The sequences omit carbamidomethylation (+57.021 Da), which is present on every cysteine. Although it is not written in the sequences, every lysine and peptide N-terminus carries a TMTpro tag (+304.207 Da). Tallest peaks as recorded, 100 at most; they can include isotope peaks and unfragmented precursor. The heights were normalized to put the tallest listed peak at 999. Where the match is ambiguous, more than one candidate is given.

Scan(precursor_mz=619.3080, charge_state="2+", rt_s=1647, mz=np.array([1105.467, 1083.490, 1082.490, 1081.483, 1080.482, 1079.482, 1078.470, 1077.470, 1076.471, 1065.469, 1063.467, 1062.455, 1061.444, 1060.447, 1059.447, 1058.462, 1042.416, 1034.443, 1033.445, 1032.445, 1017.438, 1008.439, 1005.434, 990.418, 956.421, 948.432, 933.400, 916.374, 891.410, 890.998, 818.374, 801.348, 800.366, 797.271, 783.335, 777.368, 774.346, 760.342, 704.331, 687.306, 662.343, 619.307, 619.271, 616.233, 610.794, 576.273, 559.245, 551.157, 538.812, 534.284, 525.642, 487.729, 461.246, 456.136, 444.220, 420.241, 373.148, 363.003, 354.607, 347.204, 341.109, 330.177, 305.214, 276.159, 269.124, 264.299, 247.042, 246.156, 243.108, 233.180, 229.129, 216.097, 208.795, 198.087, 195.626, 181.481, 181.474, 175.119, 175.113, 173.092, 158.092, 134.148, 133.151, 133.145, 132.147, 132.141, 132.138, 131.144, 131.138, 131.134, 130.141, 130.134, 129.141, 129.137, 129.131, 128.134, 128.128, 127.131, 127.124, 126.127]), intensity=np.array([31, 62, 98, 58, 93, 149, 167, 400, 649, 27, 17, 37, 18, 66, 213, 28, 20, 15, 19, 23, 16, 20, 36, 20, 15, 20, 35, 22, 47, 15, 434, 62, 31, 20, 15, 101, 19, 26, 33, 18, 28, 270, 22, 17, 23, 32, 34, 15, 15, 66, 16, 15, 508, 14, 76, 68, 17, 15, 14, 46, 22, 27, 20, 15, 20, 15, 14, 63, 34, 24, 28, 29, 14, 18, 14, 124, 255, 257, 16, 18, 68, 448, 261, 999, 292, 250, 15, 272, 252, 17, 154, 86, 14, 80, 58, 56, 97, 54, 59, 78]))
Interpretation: DNQDNTAR [99%]
Elemental formula: C42[13C]7H81N15[15N]2O20 | Calculated mass: 1236.6019 Da | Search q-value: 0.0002 | Precursor neutral mass: 1236.601 Da
Peak assignments:
tag reporter	126.127
tag reporter	127.124
tag reporter	127.131
tag reporter	128.128
tag reporter	128.134
tag reporter	129.131
tag reporter	129.137
tag reporter	129.141
tag reporter	130.134
tag reporter	130.141
tag reporter	131.134
tag reporter	131.138
tag reporter	131.144
tag reporter	132.138
tag reporter	132.141
tag reporter	132.147
tag reporter	133.145
tag reporter	133.151
tag reporter	134.148
y1-NH3	158.092
internal TA	173.092
y1	175.119
internal NT-H2O	198.087
internal NT	216.097
y2-NH3	229.129
internal NQ	243.108
y2	246.156
whole tag	305.214
y3-NH3	330.177
y3	347.204
b1	420.241
y4-NH3	444.220
y4	461.246
b2	534.284
y5-NH3	559.245
y5	576.273
precursor-NH3^2+	610.794
precursor^2+	619.307
b3	662.343
y6-NH3	687.306
y6	704.331
b4-NH3	760.342
b4	777.368
y7-H2O	800.366
y7-NH3	801.348
y7	818.374
b5	891.410

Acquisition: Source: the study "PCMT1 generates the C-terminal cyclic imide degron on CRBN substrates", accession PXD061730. Species in the dataset: Homo sapiens and Mus musculus. Proteolysis: trypsin. The mass spectrometer used was Orbitrap Eclipse, with HCD as the fragmentation method.